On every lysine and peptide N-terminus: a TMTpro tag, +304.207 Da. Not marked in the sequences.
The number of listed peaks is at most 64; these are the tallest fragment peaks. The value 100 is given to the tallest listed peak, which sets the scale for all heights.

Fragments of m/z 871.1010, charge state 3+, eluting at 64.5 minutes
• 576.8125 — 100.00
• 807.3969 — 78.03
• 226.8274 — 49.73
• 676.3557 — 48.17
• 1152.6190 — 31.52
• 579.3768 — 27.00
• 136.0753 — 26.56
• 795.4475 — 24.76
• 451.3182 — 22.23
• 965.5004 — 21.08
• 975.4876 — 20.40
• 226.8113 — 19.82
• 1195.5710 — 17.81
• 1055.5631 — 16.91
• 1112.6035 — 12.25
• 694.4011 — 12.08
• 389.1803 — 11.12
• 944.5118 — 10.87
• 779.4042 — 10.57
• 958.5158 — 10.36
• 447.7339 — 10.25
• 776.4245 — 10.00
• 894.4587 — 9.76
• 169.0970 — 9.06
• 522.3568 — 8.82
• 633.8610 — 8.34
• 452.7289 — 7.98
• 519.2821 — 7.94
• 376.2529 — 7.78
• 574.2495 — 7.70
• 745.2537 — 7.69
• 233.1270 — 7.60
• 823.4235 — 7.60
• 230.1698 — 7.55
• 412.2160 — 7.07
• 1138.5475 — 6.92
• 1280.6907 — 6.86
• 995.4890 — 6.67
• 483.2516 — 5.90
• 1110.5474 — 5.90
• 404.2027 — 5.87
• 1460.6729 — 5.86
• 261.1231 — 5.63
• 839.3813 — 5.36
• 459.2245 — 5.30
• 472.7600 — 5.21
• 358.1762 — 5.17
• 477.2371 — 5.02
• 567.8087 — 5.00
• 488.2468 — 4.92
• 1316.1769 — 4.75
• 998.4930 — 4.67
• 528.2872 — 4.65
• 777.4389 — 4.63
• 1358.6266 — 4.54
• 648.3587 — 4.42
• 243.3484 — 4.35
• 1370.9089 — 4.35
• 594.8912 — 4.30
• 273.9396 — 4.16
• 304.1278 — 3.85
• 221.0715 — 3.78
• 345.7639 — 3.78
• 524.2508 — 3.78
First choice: AQGDMPAYGYTPPYTDGAK - 99%
Monoisotopic mass: 2610.2921 Da; Mass error: -4.2 ppm; Bonds covered: 15 of 18; Order taken from the database: Q2-D4, P6-A7
Identified fragments: 576.8125 [y8++], 807.3969 [b5+], 676.3557 [b4+], 1152.6190 [y8+], 579.3768 [y3+], 136.0753 [imm Y], 795.4475 [y5+], 451.3182 [y1+], 975.4876 [b7+], 1195.5710 [b9+], 1055.5631 [y7+], 694.4011 [y4+], 389.1803 [PAYG internal], 779.4042 [a5+], 958.5158 [y6+], 169.0970 [PA internal], 522.3568 [y2+], 519.2821 [y7-H2O++], 376.2529 [b1+], 574.2495 [PPYTD internal], 233.1270 [PY-CO internal], 1138.5475 [b8+], 1110.5474 [a8+], 261.1231 [PY internal], 459.2245 [YTPP internal], 358.1762 [PPY internal], 567.8087 [y8-H2O++], 528.2872 [y7++], 777.4389 [y5-H2O+], 1358.6266 [b10+], 648.3587 [a4+]

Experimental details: The peptides come from proteins digested with trypsin. The peptides were measured on Orbitrap Fusion Lumos.